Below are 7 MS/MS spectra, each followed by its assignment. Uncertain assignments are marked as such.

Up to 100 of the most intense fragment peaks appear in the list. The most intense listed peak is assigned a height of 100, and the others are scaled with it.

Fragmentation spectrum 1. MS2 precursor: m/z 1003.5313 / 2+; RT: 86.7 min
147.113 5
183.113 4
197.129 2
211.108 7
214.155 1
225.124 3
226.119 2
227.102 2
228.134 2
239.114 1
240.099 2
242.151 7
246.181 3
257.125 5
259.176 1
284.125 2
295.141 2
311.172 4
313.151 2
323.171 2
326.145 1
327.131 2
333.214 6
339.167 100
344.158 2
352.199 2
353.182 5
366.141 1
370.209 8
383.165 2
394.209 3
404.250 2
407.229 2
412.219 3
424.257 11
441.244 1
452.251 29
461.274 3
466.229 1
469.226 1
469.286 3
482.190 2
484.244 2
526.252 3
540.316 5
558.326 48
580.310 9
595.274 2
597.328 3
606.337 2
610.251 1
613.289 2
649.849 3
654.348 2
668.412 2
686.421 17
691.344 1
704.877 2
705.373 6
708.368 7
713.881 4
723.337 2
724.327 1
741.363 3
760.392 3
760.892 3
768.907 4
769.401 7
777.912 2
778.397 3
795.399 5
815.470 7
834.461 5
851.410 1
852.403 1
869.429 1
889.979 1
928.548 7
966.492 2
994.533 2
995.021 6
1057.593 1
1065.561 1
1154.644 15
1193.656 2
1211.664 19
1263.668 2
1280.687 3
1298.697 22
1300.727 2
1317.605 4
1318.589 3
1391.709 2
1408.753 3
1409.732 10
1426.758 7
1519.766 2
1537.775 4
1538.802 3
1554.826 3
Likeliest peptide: (pyro)-EVQLQQSGPELEKPGASVK
Match confidence: 0.75
Alternatives: nothing close
Measured neutral mass: 2005.048 Da
Peak assignments: y1 +K at 147.113, y2 +V at 246.181, y3 +S at 333.214, y4 +A at 404.250, y5 +G at 461.274, y6 +P at 558.326, y7 +K at 686.421, y8 +E at 815.470, y9 +L at 928.548, y10 +E at 1057.593, y11 +P at 1154.644, y12 +G at 1211.664, y12++ at 606.337, y13 +S at 1298.697, y13++ at 649.849, y14 +Q at 1426.758, y14++ at 713.881, y15 +Q at 1554.826, y15++ at 777.912, y16++ +L at 834.461, b2 +(pyro)-EV at 211.108, b3 +Q at 339.167, b4 +L at 452.251, b5 +Q at 580.310, b6 +Q at 708.368, b7 +S at 795.399, y6-H2O at 540.316, y7-H2O at 668.412, y12-H2O at 1193.656, y12-H2O++ at 597.328, y13-H2O at 1280.687, y14-H2O at 1408.753, y14-NH3 at 1409.732, y14-H2O++ at 704.877, y14-NH3++ at 705.373, y15-H2O++ at 768.907, y15-NH3++ at 769.401, b6-NH3 at 691.344, a2 at 183.113, a3 at 311.172, a4 at 424.257, prec-H2O++ at 994.533, prec-NH3++ at 995.021, internal QL-CO at 214.155, internal PGA at 226.119, internal PE at 227.102, internal VQ at 228.134, internal QL at 242.151, internal QQ at 257.125, internal GPE at 284.125, internal PGAS at 313.151, internal QQS-H2O at 326.145, internal QQS at 344.158, internal QLQ at 370.209, internal EKPG at 412.219

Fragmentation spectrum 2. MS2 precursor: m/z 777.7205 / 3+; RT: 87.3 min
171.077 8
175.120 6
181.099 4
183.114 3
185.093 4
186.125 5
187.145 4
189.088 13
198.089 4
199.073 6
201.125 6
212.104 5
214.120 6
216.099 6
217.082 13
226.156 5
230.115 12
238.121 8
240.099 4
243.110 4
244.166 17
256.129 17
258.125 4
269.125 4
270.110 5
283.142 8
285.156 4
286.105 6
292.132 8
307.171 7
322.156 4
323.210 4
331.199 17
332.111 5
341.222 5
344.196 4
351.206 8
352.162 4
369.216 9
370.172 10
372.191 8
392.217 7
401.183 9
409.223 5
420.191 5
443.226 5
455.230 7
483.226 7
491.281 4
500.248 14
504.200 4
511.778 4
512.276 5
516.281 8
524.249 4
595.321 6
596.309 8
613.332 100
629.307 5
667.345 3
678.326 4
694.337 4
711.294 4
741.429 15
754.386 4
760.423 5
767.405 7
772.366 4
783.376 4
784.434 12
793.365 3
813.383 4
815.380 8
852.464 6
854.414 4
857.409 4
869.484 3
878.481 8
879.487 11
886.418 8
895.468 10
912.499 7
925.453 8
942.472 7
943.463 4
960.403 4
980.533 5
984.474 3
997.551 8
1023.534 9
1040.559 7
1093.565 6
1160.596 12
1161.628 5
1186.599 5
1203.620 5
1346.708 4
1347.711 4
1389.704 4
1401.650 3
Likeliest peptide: ASQNVGTNVAWYQQK(carb)PGQSPK
Match confidence: 0.90
Alternatives: nothing close
Calculated monoisotopic mass: 2330.1404 Da
Intensity explained: 52%
Measured neutral mass: 2330.140 Da
Peak assignments: y2 +PK at 244.166, y3 +S at 331.199, y5 +GQ at 516.281, y6 +P at 613.332, y6++ at 307.171, y7 +K(carb) at 784.434, y8 +Q at 912.499, y9 +Q at 1040.559, y10 +Y at 1203.620, y11 +W at 1389.704, b4 at 401.183, b5 +V at 500.248, b8 +GTN at 772.366, b10 +VA at 942.472, y2-H2O at 226.156, y6-H2O at 595.321, y6-NH3 at 596.309, y7-NH3 at 767.405, y8-NH3 at 895.468, y9-NH3 at 1023.534, y9-H2O++ at 511.778, y9-NH3++ at 512.276, y10-NH3 at 1186.599, b3-H2O at 269.125, b3-NH3 at 270.110, b5-NH3 at 483.226, b9-NH3 at 854.414, b10-NH3 at 925.453, b13-H2O at 1401.650, internal SP at 185.093, internal NV-CO at 186.125, internal SQ-H2O at 198.089, internal NV at 214.120, internal SQ at 216.099, internal QN at 243.110, internal AW at 258.125, internal PGQ at 283.142, internal NVA at 285.156, internal YQ at 292.132, internal PGQS at 370.172, internal NVGT at 372.191, internal YQQ at 420.191

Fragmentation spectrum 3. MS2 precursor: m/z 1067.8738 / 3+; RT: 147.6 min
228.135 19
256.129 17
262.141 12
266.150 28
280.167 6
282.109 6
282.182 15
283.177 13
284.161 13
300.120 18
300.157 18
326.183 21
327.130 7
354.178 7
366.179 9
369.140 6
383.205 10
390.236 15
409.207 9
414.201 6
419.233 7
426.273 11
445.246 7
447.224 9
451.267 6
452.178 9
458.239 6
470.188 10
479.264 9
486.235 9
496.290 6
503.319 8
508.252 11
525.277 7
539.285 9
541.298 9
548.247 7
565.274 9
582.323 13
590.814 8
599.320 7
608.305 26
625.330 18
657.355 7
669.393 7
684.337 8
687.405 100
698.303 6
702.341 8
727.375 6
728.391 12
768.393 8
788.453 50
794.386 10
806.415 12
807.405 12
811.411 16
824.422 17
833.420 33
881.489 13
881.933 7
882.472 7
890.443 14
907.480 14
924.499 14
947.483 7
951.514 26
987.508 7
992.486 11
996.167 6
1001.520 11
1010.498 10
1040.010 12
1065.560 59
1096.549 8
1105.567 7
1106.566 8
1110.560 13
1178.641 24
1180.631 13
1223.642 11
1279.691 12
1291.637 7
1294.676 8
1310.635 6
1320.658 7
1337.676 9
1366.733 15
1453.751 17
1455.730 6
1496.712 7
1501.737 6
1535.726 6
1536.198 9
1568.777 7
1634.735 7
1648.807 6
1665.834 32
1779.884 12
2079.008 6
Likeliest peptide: QAPGK(carb)GLEWIGEINPDSSTINYTPSLKDK
Match confidence: 0.85
Alternatives: nothing close
Calculated monoisotopic mass: 3200.5990 Da
Intensity explained: 61%
Measured neutral mass: 3200.600 Da
Peak assignments: y2 +DK at 262.141, y3 +K at 390.236, y4 +L at 503.319, y6 +PS at 687.405, y7 +T at 788.453, y8 +Y at 951.514, y9 +N at 1065.560, y10 +I at 1178.641, y11 +T at 1279.691, y12 +S at 1366.733, y13 +S at 1453.751, y13++ at 727.375, y14 +D at 1568.777, y15 +P at 1665.834, y15++ at 833.420, y16 +N at 1779.884, y16++ at 890.443, y19 +GEI at 2079.008, y19++ at 1040.010, y20++ +I at 1096.549, y27++ at 1501.737, b4 at 354.178, b5 +K(carb) at 525.277, b8 +GLE at 824.422, b9 +W at 1010.498, b11++ +IG at 590.814, y6-H2O at 669.393, y15-NH3 at 1648.807, y16-NH3++ at 881.933, b5-NH3 at 508.252, b6-NH3 at 565.274, b8-H2O at 806.415, b8-NH3 at 807.405, b9-H2O at 992.486, b10-H2O at 1105.567, b10-NH3 at 1106.566, b12-H2O at 1291.637, a4 at 326.183, internal IN at 228.135, internal PDS-H2O at 282.109, internal PDS at 300.120, internal GLE at 300.157, internal NPD at 327.130, internal PGK(carb)G at 383.205, internal GEIN at 414.201, internal PSLK at 426.273, internal GLEW at 486.235, internal PGK(carb)GL at 496.290, internal PSLKD at 541.298, internal PGK(carb)GLE at 625.330

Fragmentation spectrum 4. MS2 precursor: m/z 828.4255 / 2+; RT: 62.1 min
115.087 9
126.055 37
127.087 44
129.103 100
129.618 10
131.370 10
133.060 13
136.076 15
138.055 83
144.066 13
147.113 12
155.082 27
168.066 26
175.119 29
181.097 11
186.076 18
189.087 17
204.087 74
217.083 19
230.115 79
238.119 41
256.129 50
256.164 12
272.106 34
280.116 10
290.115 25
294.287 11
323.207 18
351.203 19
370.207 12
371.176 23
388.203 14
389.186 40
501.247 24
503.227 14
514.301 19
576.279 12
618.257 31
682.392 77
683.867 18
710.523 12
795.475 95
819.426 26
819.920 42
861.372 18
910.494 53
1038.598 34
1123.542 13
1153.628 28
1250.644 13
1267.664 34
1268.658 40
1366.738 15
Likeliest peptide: no confident match
Measured neutral mass: 1654.836 Da

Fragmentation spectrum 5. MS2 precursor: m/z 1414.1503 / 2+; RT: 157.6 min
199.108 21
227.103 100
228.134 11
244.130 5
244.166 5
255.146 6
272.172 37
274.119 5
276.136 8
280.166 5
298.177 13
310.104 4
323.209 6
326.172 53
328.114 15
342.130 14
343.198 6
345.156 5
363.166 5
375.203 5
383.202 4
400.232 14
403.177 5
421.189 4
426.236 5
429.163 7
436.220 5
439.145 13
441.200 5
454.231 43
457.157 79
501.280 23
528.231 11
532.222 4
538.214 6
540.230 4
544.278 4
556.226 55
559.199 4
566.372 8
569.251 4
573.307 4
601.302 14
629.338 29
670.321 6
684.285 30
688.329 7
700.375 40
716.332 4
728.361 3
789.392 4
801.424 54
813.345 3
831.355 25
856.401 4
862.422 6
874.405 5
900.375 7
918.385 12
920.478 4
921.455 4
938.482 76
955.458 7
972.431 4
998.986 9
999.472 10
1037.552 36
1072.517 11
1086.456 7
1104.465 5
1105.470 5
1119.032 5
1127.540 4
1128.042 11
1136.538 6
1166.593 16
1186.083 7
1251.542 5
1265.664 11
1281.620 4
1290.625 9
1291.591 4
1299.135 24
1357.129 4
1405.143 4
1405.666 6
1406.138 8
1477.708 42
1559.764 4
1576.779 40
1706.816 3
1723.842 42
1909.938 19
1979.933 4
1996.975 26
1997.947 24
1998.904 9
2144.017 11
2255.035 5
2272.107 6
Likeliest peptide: DDPEVQFSWFVD(-h2o)DVEVHTAQTQPR
Match confidence: 0.45
Alternatives: DDPEVQFSWFVDD(-h2o)VEVHTAQTQPR - 0.40
Measured neutral mass: 2826.286 Da
Peak assignments (top candidate): y2 +PR at 272.172, y3 +Q at 400.232, y4 +T at 501.280, y5 +Q at 629.338, y6 +A at 700.375, y7 +T at 801.424, y8 +H at 938.482, y9 +V at 1037.552, y10 +E at 1166.593, y11 +V at 1265.664, y13 +D(-h2o)D at 1477.708, y14 +V at 1576.779, y15 +F at 1723.842, y15++ at 862.422, y16 +W at 1909.938, y16++ at 955.458, y17++ +S at 998.986, y18 +F at 2144.017, y18++ at 1072.517, y19++ +Q at 1136.538, y20++ +V at 1186.083, y22++ +PE at 1299.135, b3 +DDP at 328.114, b4 +E at 457.157, b5 +V at 556.226, b6 +Q at 684.285, b7 +F at 831.355, b8 +S at 918.385, b9 +W at 1104.465, b10 +F at 1251.542, y2-NH3 at 255.146, y3-NH3 at 383.202, y8-H2O at 920.478, y8-NH3 at 921.455, y15-NH3 at 1706.816, y17-NH3 at 1979.933, y19-H2O++ at 1127.540, y19-NH3++ at 1128.042, y22-NH3++ at 1290.625, b3-H2O at 310.104, b4-H2O at 439.145, b5-H2O at 538.214, b7-H2O at 813.345, b8-H2O at 900.375, b9-H2O at 1086.456, a4 at 429.163, a5 at 528.231, prec-H2O++ at 1405.143, internal PE-CO at 199.108, internal PE at 227.103, internal VQ at 228.134, internal SW at 274.119, internal QF at 276.136, internal PEV at 326.172, internal DPE at 342.130, internal QFS-H2O at 345.156, internal QFS at 363.166, internal VQF at 375.203, internal FSW-H2O at 403.177, internal FSW at 421.189, internal DPEV at 441.200, internal PEVQ at 454.231, internal PEVQF at 601.302, internal PEVQFS at 688.329, b9 13C at 1105.470

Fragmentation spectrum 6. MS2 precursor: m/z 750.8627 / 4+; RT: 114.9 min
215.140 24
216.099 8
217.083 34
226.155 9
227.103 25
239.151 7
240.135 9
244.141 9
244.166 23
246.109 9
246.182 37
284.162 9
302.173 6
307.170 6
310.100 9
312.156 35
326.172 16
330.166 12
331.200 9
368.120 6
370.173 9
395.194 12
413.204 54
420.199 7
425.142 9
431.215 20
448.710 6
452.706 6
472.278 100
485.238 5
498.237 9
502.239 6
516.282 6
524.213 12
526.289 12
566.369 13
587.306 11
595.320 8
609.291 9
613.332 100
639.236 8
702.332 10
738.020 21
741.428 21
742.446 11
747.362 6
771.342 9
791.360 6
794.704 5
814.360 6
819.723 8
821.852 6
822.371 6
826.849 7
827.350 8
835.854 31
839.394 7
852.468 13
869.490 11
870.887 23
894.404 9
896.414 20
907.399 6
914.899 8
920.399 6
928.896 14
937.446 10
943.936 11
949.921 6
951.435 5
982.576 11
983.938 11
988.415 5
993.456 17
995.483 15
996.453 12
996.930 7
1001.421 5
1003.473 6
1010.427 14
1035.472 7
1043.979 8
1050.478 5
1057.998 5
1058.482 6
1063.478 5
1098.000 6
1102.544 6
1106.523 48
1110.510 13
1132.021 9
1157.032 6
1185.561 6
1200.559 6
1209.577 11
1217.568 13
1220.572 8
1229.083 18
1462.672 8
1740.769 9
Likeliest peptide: SSQSIVHTNGNTYLEWYLQKPGQSPK + a potassium ion in place of a proton (+37.956 Da) (site open)
Match confidence: 0.40
Alternatives: nothing close
Measured neutral mass: 2999.422 Da
Peak assignments: y2 +PK at 244.166, y3 +S at 331.200, y5 +GQ at 516.282, y6 +P at 613.332, y6++ at 307.170, y7 +K at 741.428, y8 +Q at 869.490, y9 +L at 982.576, y16++ at 995.483, y2-H2O at 226.155, y6-H2O at 595.320, y8-NH3 at 852.468, b5-H2O at 485.238, b9-NH3 at 937.446, b15-NH3++ at 826.849, b17-NH3++ at 1001.421, b20-H2O++ at 1185.561, internal PGQS at 370.173, b15-NH3++ 13C at 827.350

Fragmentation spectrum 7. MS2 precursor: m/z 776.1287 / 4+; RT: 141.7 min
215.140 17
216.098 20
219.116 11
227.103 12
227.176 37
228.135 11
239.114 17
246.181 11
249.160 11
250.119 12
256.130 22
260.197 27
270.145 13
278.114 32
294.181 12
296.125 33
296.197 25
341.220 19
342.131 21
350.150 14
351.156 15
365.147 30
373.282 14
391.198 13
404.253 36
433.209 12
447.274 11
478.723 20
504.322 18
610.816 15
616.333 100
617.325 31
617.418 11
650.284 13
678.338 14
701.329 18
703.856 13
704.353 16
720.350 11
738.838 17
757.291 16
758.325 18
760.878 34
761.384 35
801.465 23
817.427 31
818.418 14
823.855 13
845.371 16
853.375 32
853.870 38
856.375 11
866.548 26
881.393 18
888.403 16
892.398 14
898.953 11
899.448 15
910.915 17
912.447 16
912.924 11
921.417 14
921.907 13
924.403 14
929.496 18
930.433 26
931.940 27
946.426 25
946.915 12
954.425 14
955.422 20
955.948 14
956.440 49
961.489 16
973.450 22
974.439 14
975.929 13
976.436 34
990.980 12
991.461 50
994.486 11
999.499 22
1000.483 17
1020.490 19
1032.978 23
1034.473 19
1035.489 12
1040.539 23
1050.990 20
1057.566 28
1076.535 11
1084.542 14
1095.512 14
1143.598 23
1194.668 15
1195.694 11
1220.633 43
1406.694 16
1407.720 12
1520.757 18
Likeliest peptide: VTISC(cam)SASQGISNYLNWYQQK(cam)PDGTVK
Match confidence: 0.75
Alternatives: nothing close
Measured neutral mass: 3100.486 Da
Peak assignments: y2 +VK at 246.181, y4 +GT at 404.253, y6 +PD at 616.333, y8 +QK(cam) at 929.496, y9 +Q at 1057.566, y10 +Y at 1220.633, y10++ at 610.816, y11 +W at 1406.694, y11++ at 703.856, y12 +N at 1520.757, y12++ at 760.878, y13++ +L at 817.427, y14++ +Y at 898.953, y16++ +SN at 999.499, y17+++ +I at 704.353, y18++ +G at 1084.542, b10 at 991.461, y9-NH3 at 1040.539, y16-NH3++ at 990.980, b3-H2O at 296.197, b7-H2O at 701.329, b10-H2O at 973.450, b10-NH3 at 974.439, internal SNY at 365.147, internal NYL at 391.198, y12++ 13C at 761.384, y14++ 13C at 899.448

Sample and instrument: The digesting enzyme was trypsin. The mass spectrometer used was Q Exactive HF, with HCD as the fragmentation method.